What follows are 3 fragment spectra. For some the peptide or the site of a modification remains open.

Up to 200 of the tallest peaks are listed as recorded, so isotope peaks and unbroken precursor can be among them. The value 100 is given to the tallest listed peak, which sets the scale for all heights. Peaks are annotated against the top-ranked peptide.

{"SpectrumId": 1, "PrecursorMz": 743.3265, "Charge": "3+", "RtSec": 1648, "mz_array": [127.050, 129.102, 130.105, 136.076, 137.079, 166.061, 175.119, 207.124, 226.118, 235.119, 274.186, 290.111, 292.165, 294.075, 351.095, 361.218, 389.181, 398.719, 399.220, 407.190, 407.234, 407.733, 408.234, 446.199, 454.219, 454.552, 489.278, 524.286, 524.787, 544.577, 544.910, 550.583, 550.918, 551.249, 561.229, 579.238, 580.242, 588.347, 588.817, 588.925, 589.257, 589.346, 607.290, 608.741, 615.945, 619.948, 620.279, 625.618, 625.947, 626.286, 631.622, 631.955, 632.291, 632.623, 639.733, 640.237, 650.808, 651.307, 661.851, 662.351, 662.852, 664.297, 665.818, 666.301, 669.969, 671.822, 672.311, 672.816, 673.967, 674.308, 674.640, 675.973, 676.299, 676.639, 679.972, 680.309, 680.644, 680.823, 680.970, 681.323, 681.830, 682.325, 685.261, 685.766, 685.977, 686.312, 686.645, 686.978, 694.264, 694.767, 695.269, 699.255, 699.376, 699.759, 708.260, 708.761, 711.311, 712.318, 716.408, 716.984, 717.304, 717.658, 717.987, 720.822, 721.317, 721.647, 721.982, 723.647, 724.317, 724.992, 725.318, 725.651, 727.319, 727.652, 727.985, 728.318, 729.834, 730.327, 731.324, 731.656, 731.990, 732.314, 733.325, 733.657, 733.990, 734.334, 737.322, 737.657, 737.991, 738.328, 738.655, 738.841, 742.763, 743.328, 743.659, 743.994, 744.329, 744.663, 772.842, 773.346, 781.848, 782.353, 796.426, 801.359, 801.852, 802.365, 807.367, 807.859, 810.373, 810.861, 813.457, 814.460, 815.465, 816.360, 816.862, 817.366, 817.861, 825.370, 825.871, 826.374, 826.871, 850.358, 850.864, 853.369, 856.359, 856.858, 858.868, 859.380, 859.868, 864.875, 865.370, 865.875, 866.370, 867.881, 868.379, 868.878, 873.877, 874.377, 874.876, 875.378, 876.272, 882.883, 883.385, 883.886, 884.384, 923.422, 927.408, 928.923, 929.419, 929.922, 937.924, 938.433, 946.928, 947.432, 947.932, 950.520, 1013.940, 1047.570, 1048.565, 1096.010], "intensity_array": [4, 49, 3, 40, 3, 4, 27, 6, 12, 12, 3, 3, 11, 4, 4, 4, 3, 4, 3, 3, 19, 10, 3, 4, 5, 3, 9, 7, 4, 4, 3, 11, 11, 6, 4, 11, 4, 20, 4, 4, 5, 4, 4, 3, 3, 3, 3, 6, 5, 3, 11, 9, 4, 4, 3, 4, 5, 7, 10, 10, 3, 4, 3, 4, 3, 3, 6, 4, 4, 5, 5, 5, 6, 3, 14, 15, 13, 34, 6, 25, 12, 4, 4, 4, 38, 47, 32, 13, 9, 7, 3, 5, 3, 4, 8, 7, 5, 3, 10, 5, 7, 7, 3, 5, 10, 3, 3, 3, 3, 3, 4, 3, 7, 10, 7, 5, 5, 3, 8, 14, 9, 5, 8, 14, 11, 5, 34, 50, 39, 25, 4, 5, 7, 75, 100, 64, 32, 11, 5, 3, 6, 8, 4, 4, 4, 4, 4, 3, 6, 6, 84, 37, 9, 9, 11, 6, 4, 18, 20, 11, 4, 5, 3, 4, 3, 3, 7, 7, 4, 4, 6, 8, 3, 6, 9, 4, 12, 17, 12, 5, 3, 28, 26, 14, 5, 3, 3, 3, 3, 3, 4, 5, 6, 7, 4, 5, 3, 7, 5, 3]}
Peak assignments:
y1: 175.119
y2: 274.186
y3: 361.218
y4: 489.278
y5: 588.347
y6: 716.408
y7: 813.457
y7^2+: 407.234
y8: 950.520
y9: 1047.570
y9^2+: 524.286
y12^2+: 661.851
y14^2+: 781.848
y15^2+: 825.370
y16^2+: 882.883
y17^2+: 946.928
y17^3+: 631.622
y18^3+: 685.977
y19^3+: 724.317
b5: 579.238
b12^2+: 639.733
b13^2+: 708.260
y6-NH3: 699.376
y7-NH3: 796.426
y7-NH3^2+: 398.719
y13-NH3^2+: 729.834
y14-H2O^2+: 772.842
y15-H2O^2+: 816.360
y15-NH3^2+: 816.862
y16-H2O^2+: 873.877
y16-NH3^2+: 874.377
y17-H2O^2+: 937.924
b4-H2O: 446.199
b5-H2O: 561.229
b13-H2O^2+: 699.255
a5: 551.249
prec-H2O^3+: 737.322
prec-NH3^3+: 737.657
prec^3+: 743.328
int. PH-CO: 207.124
int. PQ: 226.118
int. PH: 235.119
int. YK: 292.165
int. DYK: 407.190
Y immonium: 136.076
Y immonium isotope: 137.079
y7-NH3^2+ isotope: 399.220
y7^2+ isotope: 407.733
y7^2+ 2nd isotope: 408.234
y9^2+ isotope: 524.787
b5 isotope: 580.242
y17^3+ isotope: 631.955
y17^3+ 2nd isotope: 632.291
y17^3+ 3rd isotope: 632.623
b12^2+ isotope: 640.237
y12^2+ isotope: 662.351
y12^2+ 2nd isotope: 662.852
y18^3+ isotope: 686.312
y18^3+ 2nd isotope: 686.645
y18^3+ 3rd isotope: 686.978
b13-H2O^2+ isotope: 699.759
b13^2+ isotope: 708.761
prec-NH3^3+ isotope: 737.991
prec-NH3^3+ 2nd isotope: 738.328
prec^3+ isotope: 743.659
prec^3+ 2nd isotope: 743.994
prec^3+ 3rd isotope: 744.329
y14-H2O^2+ isotope: 773.346
y14^2+ isotope: 782.353
y7 isotope: 814.460
y7 2nd isotope: 815.465
y15-NH3^2+ isotope: 817.366
y15-NH3^2+ 2nd isotope: 817.861
y15^2+ isotope: 825.871
y15^2+ 2nd isotope: 826.374
y15^2+ 3rd isotope: 826.871
y16-NH3^2+ isotope: 874.876
y16-NH3^2+ 2nd isotope: 875.378
y16^2+ isotope: 883.385
y16^2+ 2nd isotope: 883.886
y16^2+ 3rd isotope: 884.384
y17-H2O^2+ isotope: 938.433
y17^2+ isotope: 947.432
y17^2+ 2nd isotope: 947.932
y9 isotope: 1048.565
ID: GDYKDSSDFGAPHPQVQSVR + a calcium ion in place of two protons (+37.947 Da) (site open) 0.90

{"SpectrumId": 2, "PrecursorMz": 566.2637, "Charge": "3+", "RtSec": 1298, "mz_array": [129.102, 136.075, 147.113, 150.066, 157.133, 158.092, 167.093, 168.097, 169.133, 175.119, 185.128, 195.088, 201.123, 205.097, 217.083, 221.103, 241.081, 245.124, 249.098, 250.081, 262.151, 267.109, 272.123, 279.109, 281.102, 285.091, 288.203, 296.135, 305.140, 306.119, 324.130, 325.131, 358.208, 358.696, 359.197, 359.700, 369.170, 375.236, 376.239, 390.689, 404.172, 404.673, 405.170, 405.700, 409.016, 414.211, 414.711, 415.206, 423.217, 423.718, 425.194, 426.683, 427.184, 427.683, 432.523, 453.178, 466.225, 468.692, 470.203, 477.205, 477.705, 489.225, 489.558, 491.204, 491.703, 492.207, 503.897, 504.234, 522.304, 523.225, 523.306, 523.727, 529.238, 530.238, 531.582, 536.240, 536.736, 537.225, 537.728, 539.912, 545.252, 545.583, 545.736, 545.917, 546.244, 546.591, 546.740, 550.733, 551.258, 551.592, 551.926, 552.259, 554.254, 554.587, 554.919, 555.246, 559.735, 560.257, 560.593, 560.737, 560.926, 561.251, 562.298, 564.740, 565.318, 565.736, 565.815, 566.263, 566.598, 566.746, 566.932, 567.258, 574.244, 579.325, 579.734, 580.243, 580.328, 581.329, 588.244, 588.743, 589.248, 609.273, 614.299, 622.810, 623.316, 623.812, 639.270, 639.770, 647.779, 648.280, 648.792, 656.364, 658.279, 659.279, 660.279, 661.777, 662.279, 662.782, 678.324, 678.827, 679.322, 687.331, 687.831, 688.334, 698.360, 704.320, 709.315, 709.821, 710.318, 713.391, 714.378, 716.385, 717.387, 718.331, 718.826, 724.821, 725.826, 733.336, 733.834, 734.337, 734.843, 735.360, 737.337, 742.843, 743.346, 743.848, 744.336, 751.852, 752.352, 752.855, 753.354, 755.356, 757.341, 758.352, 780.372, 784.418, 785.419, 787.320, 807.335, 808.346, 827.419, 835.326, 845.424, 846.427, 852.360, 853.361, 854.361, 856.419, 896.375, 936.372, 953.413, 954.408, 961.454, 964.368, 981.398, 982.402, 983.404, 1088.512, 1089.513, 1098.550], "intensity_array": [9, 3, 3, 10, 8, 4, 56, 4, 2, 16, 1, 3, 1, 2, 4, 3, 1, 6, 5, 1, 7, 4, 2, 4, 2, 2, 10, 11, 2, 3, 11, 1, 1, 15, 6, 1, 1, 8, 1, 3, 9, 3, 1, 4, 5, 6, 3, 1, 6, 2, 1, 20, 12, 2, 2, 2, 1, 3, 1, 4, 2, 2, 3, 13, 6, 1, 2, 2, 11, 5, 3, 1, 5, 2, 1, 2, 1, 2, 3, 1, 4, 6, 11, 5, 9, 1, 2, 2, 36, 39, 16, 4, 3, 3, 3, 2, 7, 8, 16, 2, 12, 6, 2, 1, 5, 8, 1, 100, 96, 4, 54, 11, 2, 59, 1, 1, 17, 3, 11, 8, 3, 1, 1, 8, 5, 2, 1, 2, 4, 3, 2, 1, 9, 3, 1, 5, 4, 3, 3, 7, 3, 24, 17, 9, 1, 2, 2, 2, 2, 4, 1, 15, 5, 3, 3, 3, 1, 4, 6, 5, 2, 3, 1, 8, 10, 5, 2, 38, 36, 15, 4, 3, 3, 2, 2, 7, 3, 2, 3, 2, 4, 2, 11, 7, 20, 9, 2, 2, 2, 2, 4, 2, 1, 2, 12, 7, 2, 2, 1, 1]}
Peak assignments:
y1: 175.119
y2: 262.151
y3: 375.236
y4: 522.304
y5: 579.325
y6: 716.385
y6^2+: 358.696
y7: 845.424
y7^2+: 423.217
y9: 1088.512
y10^2+: 622.810
y11^2+: 687.331
y12^2+: 751.852
b1: 195.088
b2: 324.130
b3: 453.178
b4: 609.273
b4^2+: 305.140
b5: 737.337
b5^2+: 369.170
b6: 852.360
b6^2+: 426.683
b7: 981.398
b7^2+: 491.204
b8^2+: 559.735
b9^2+: 588.244
b10^2+: 661.777
y1-NH3: 158.092
y2-NH3: 245.124
y3-NH3: 358.208
y5-NH3: 562.298
y7-H2O: 827.419
y7-H2O^2+: 414.211
y9-NH3^2+: 536.240
y10-NH3^2+: 614.299
y11-H2O^2+: 678.324
y12-H2O^2+: 742.843
y12-NH3^2+: 743.346
b2-H2O: 306.119
b6-NH3: 835.326
b7-NH3: 964.368
b8-H2O^2+: 550.733
b9-NH3^2+: 579.734
b11-H2O^2+: 709.315
a1: 167.093
a2: 296.135
a7: 953.413
prec-H2O^3+: 560.257
prec-NH3^3+: 560.593
prec^3+: 566.263
int. IS: 201.123
int. GF: 205.097
int. EH-H2O: 249.098
int. EH: 267.109
int. ERQD: 529.238
a1 isotope: 168.097
b2 isotope: 325.131
y6^2+ isotope: 359.197
y6^2+ 2nd isotope: 359.700
y3 isotope: 376.239
y7-H2O^2+ isotope: 414.711
y7^2+ isotope: 423.718
b6^2+ isotope: 427.184
b6^2+ 2nd isotope: 427.683
b7^2+ isotope: 491.703
b7^2+ 2nd isotope: 492.207
y4 isotope: 523.306
int. ERQD isotope: 530.238
prec-NH3^3+ isotope: 560.926
prec^3+ isotope: 566.598
prec^3+ 2nd isotope: 566.932
y5 isotope: 580.328
y5 2nd isotope: 581.329
b9^2+ isotope: 588.743
b9^2+ 2nd isotope: 589.248
y10^2+ isotope: 623.316
y10^2+ 2nd isotope: 623.812
b10^2+ isotope: 662.279
b10^2+ 2nd isotope: 662.782
y11^2+ isotope: 687.831
y11^2+ 2nd isotope: 688.334
b11-H2O^2+ isotope: 709.821
b11-H2O^2+ 2nd isotope: 710.318
y6 isotope: 717.387
y12-NH3^2+ isotope: 743.848
y12^2+ isotope: 752.352
y12^2+ 2nd isotope: 752.855
y12^2+ 3rd isotope: 753.354
y7 isotope: 846.427
b6 isotope: 853.361
b6 2nd isotope: 854.361
a7 isotope: 954.408
b7 isotope: 982.402
b7 2nd isotope: 983.404
y9 isotope: 1089.513
ID: [+57.0215]-HEERQDEHGFISR 0.50; or H[+57.0215]EERQDEHGFISR 0.40
The doubt is over which residue is modified.

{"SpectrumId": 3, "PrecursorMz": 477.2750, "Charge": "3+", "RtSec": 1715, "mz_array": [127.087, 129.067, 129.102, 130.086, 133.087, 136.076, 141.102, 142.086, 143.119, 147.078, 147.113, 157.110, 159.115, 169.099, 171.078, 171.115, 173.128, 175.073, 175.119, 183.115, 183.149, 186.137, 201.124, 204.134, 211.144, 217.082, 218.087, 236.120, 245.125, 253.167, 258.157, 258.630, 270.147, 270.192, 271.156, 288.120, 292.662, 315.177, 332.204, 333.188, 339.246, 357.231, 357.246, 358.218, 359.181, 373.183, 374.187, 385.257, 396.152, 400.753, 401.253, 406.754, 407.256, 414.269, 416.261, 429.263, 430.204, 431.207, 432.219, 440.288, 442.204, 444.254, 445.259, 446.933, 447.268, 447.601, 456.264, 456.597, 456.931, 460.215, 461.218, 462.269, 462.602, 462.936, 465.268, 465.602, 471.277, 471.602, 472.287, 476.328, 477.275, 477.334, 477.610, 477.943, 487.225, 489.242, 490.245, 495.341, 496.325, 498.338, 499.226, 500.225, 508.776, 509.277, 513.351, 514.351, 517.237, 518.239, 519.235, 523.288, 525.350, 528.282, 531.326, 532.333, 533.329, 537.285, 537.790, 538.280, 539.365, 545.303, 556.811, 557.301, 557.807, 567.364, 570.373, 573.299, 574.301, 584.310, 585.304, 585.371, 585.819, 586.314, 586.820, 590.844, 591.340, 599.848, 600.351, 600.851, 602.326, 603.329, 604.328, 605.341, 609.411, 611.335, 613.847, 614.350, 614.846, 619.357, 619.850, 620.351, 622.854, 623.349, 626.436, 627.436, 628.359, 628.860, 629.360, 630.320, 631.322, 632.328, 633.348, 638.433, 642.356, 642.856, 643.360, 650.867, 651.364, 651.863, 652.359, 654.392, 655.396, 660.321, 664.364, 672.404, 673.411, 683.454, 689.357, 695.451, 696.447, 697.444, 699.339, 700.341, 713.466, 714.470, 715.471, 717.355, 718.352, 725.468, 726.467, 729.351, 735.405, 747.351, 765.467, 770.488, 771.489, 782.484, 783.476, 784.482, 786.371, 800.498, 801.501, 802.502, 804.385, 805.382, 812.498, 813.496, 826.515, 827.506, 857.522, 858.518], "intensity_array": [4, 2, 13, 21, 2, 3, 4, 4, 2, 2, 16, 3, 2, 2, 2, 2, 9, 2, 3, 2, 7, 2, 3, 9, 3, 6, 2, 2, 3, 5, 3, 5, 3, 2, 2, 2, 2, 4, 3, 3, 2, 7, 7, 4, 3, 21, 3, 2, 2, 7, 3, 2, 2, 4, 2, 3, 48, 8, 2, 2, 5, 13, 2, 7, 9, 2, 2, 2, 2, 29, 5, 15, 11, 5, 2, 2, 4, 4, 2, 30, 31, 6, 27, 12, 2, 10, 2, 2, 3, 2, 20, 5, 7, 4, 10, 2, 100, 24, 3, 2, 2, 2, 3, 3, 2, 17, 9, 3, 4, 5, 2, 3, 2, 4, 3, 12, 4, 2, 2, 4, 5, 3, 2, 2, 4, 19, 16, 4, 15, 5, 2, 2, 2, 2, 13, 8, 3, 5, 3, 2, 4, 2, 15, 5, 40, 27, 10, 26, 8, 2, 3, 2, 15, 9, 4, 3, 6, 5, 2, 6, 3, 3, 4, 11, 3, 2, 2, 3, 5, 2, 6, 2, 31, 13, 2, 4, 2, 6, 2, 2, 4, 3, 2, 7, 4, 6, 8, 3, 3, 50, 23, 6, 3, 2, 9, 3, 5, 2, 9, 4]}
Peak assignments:
y1: 147.113
y3: 357.246
y4: 513.351
y5: 626.436
y6: 713.466
y7: 800.498
y7^2+: 400.753
b2: 315.177
b3: 430.204
b4: 517.237
b5: 630.320
b6: 717.355
b6^2+: 359.181
b7: 804.385
b9^2+: 537.285
b10^2+: 585.819
b11^2+: 642.356
y1-H2O: 129.102
y1-NH3: 130.086
y4-H2O: 495.341
y4-NH3: 496.325
y5-NH3: 609.411
y6-H2O: 695.451
y6-NH3: 696.447
y7-H2O: 782.484
y7-NH3: 783.476
y11-H2O^2+: 599.848
b4-H2O: 499.226
b6-H2O: 699.339
b7-H2O: 786.371
b9-H2O^2+: 528.282
b11-H2O^2+: 633.348
a1: 186.137
a4: 489.242
a5: 602.326
a6: 689.357
prec-H2O^3+: 471.277
prec-NH3^3+: 471.602
prec^3+: 477.275
int. SS-CO: 147.078
int. SL-CO: 173.128
int. SS: 175.073
int. SL-H2O: 183.115
int. PI-CO: 183.149
int. SL: 201.124
int. PI: 211.144
int. TD: 217.082
int. LR: 270.192
int. SSLR: 444.254
int. TD isotope: 218.087
y7^2+ isotope: 401.253
b3 isotope: 431.207
int. SSLR isotope: 445.259
prec^3+ isotope: 477.610
prec^3+ 2nd isotope: 477.943
a4 isotope: 490.245
b4-H2O isotope: 500.225
y4 isotope: 514.351
b4 isotope: 518.239
b9^2+ isotope: 537.790
y11-H2O^2+ isotope: 600.351
y11-H2O^2+ 2nd isotope: 600.851
a5 isotope: 603.329
a5 2nd isotope: 604.328
y5 isotope: 627.436
b5 isotope: 631.322
b5 2nd isotope: 632.328
b11^2+ isotope: 642.856
b11^2+ 2nd isotope: 643.360
y6-NH3 isotope: 697.444
b6-H2O isotope: 700.341
y6 isotope: 714.470
y6 2nd isotope: 715.471
y7-NH3 isotope: 784.482
y7 isotope: 801.501
y7 2nd isotope: 802.502
b7 isotope: 805.382
ID: [+57.0215]-RTDSLSSLRPIK 0.65; or RTD[+57.0215]SLSSLRPIK 0.05; or something unlisted 0.30
The doubt is over which residue is modified.

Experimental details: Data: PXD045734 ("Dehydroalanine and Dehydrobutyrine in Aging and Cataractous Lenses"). Species sampled: Homo sapiens. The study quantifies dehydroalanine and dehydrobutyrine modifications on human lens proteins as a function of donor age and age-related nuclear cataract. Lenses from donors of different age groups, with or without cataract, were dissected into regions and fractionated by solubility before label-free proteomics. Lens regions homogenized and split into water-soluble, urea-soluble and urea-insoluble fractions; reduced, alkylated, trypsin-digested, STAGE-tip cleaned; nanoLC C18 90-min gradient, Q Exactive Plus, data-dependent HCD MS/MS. Enzyme: trypsin. Spectra were acquired by HCD fragmentation.